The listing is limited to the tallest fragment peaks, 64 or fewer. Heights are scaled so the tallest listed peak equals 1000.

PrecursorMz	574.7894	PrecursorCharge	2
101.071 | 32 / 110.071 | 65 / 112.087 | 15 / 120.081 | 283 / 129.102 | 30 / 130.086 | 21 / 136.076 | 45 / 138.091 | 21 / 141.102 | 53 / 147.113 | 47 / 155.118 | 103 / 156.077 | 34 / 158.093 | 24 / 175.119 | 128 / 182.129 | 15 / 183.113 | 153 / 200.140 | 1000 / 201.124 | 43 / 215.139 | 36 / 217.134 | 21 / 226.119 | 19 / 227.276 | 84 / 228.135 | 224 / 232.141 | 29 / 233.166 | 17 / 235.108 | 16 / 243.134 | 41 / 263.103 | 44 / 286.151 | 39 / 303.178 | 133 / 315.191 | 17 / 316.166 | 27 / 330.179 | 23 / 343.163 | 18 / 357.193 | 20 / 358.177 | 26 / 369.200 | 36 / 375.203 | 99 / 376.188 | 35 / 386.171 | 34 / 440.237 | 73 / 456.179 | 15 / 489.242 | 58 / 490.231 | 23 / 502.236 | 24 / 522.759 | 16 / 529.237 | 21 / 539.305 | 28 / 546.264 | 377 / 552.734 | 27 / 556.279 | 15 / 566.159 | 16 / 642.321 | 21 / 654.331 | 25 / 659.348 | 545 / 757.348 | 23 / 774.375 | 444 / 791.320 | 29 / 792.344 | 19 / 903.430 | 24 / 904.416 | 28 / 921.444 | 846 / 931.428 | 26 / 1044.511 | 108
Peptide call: NLFDLGGEQR
Probability correct: 0.99
Chemical formula: C49H77N15O17; Theoretical neutral mass: 1147.5622 Da; Intensity explained: 76%; Backbone bonds with an ion: 7 of 9; Measured neutral mass: 1147.564 Da; Cleavage: one end was not made by the enzyme; Order not fixed by the main ion series: N1-L2, G7-E8
What each peak is:
- 175.119: y1
- 303.178: y2
- 489.242: y4
- 546.264: y5
- 659.348: y6
- 330.179: y6²⁺
- 774.375: y7
- 921.444: y8
- 228.135: b2
- 375.203: b3
- 490.231: b4
- 158.093: y1-NH3
- 286.151: y2-NH3
- 529.237: y5-NH3
- 757.348: y7-NH3
- 903.430: y8-H2O
- 904.416: y8-NH3
- 357.193: b3-H2O
- 358.177: b3-NH3
- 642.321: b6-H2O
- 200.140: a2
- 235.108: internal FD-CO
- 263.103: internal FD
- 343.163: internal DLGG
- 376.188: internal LFD
- 101.071: imm. Q
- 112.087: imm. R-NH3
- 120.081: imm. F

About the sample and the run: Proteolysis was carried out with trypsin. Fragmentation was carried out by HCD.